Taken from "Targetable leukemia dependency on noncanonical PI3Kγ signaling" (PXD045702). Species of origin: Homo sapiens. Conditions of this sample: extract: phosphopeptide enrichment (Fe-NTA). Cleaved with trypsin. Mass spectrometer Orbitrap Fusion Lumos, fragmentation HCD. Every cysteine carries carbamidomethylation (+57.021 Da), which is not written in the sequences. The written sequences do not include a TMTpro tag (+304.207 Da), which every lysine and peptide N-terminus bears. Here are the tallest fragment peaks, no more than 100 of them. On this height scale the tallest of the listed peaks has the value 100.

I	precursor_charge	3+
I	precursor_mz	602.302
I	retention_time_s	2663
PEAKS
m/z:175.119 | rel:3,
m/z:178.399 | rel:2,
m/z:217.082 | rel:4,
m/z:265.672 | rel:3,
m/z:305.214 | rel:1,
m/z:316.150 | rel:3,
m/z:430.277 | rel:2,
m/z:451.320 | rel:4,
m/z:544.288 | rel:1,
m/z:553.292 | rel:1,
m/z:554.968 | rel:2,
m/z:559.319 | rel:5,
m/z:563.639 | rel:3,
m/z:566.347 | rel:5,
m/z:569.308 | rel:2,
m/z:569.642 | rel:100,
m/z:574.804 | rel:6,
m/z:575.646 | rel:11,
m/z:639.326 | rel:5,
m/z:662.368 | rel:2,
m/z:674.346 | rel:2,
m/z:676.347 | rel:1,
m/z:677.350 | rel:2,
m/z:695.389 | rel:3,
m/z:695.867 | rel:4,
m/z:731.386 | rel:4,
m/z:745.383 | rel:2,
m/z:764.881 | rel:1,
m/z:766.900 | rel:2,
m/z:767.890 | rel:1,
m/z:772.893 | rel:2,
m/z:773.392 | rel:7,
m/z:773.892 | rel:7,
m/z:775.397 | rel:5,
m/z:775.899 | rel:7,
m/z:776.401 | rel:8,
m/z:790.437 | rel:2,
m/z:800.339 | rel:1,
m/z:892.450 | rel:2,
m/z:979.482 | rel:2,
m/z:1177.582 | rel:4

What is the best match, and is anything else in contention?
  S[Phospho]RPTSFADELAAR: secure, 99%

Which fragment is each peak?
175.119 → y(1)
265.672 → b(2)-H3PO4²⁺
305.214 → intact tag
430.277 → y(4)
559.319 → y(5)
569.642 → parent-H3PO4³⁺
574.804 → b(8)-H3PO4²⁺
639.326 → b(9)-H3PO4²⁺
674.346 → y(6)
695.867 → b(10)-H3PO4²⁺
731.386 → b(11)-H3PO4²⁺
745.383 → y(7)
766.900 → b(12)-H3PO4²⁺
892.450 → y(8)
979.482 → y(9)
1177.582 → y(11)

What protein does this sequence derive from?
WASH complex subunit 2A (WASHC2A, Q641Q2), residues 284 to 296 (shared; other genes: 1).

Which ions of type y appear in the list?
y1, y4, y5, y6, y7, y8, y9 and y11.

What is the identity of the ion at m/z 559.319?
That peak, m/z 559.319, is y(5): the last 5 residues (ELAAR), charge 1+.